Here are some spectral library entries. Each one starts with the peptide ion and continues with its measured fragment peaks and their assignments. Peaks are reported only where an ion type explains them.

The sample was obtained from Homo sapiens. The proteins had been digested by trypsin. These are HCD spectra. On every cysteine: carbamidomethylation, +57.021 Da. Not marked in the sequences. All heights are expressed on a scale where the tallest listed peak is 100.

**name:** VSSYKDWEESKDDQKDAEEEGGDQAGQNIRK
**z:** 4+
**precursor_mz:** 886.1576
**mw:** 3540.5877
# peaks
102.055 = 13 Imm-E; 129.102 = 53 y1-H2O+; 136.076 = 15 Imm-Y; 159.112 = 18 a2+; 187.108 = 7 b2+
256.129 = 18 b3-H2O+; 303.214 = 15 y2+; 358.213 = 13 y6++; 393.731 = 6 y7++; 419.193 = 7 b4-H2O+
449.247 = 20 y8-NH3++; 457.762 = 33 y8++; 515.273 = 6 y9++; 530.340 = 17 y4+; 543.783 = 7 y10++
572.300 = 24 y11++; 658.392 = 13 y5+; 680.323 = 21 b6+; 701.337 = 16 y13++; 715.419 = 78 y6+
727.822 = 6 b12++; 785.342 = 14 b13++; 785.837 = 16 b13++ isotope; 786.460 = 49 y7+; 801.367 = 13 y15++
839.620 = 16 y29++++; 839.878 = 32 y29++++ isotope; 840.128 = 25 y29++++ 2nd isotope; 850.379 = 20 y16-NH3++; 858.893 = 28 y16++
866.393 = 6 b7+; 876.702 = 16 b23+++; 881.654 = 23 prec-H2O++++; 881.904 = 65 prec-NH3++++; 882.147 = 100 prec-NH3++++ isotope
882.396 = 94 prec-NH3++++ 2nd isotope; 897.483 = 6 y8-NH3+; 913.401 = 12 b15++; 914.512 = 21 y8+; 922.936 = 17 y17++
943.064 = 11 b25+++; 978.434 = 6 b8-NH3+; 986.964 = 7 y18++; 993.099 = 16 y26+++; 1029.534 = 7 y9+
1035.791 = 11 y27+++; 1070.961 = 13 b18++; 1101.987 = 13 y20++; 1102.497 = 25 y20++ isotope; 1124.488 = 13 b9+
1143.565 = 19 y11+; 1314.540 = 12 b23++; 1315.052 = 21 b23++ isotope
$$$$
Confidence: 0.99

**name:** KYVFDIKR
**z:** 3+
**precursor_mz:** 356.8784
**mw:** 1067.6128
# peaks
120.081 = 19 Imm-F; 136.076 = 31 Imm-Y; 158.093 = 2 y1-NH3+; 175.120 = 48 y1+; 200.140 = 1 y3-NH3++
208.653 = 51 y3++; 219.149 = 6 int. VF-CO; 235.145 = 51 int. YV-CO; 242.186 = 2 int. IK; 247.145 = 15 int. VF
263.103 = 3 int. FD; 263.139 = 20 int. YV; 275.140 = 21 b2-NH3+; 286.187 = 6 y2-NH3+; 292.166 = 2 b2+
303.215 = 100 y2+; 339.700 = 6 y5++; 362.172 = 2 int. VFD; 373.226 = 3 b3-H2O+; 374.209 = 13 b3-NH3+
389.235 = 3 y6++; 391.235 = 7 b3+; 416.299 = 18 y3+; 470.767 = 3 y7++; 525.237 = 3 int. YVFD
531.326 = 19 y4+; 635.323 = 3 b5-H2O+; 636.303 = 22 b5-NH3+; 653.330 = 26 b5+; 678.395 = 51 y5+
777.466 = 3 y6+
$$$$
Confidence: 0.99

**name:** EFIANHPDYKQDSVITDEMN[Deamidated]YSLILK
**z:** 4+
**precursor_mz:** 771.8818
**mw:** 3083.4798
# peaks
120.081 = 4 Imm-F; 129.103 = 4 y1-H2O+; 130.087 = 4 y1-NH3+; 136.076 = 12 Imm-Y; 147.113 = 13 y1+
217.083 = 16 int. TD; 245.077 = 16 int. DE; 249.124 = 19 a2+; 251.104 = 9 int. YS; 259.109 = 5 b2-H2O+
260.198 = 21 y2+; 277.119 = 15 b2+; 328.116 = 3 int. TDE-H2O; 346.126 = 17 int. TDE; 372.193 = 8 b3-H2O+
373.283 = 8 y3+; 390.204 = 3 b3+; 426.249 = 9 y7++; 459.211 = 3 int. ITDE; 486.365 = 5 y4+
491.770 = 19 y8++; 573.400 = 32 y5+; 608.298 = 6 b10++; 655.323 = 3 y11-H2O++; 664.332 = 5 y11++
694.332 = 4 b6-H2O+; 701.666 = 3 b18+++; 701.995 = 5 b18+++ isotope; 712.343 = 4 b6+; 736.464 = 16 y6+
764.353 = 4 b13-H2O++; 813.885 = 19 b14-H2O++; 822.888 = 8 b14++; 851.492 = 100 y7+; 870.426 = 20 b15-H2O++
879.431 = 8 b15++; 879.932 = 12 b15++ isotope; 899.099 = 3 y23+++; 906.412 = 5 b8-H2O+; 920.948 = 7 b16-H2O++
924.424 = 3 b8+; 936.799 = 7 y24+++; 978.464 = 17 b17-H2O++; 982.534 = 34 y8+; 987.467 = 14 b17++
1042.989 = 20 b18-H2O++; 1051.992 = 34 b18++; 1069.473 = 7 b9-H2O+; 1087.491 = 3 b9+; 1093.560 = 3 y9-H2O+
1108.506 = 3 b19-H2O++; 1111.575 = 8 y9+; 1117.520 = 4 b19++; 1175.034 = 4 b20++; 1226.599 = 8 y10+
1327.653 = 8 y11+
$$$$
Confidence: 0.99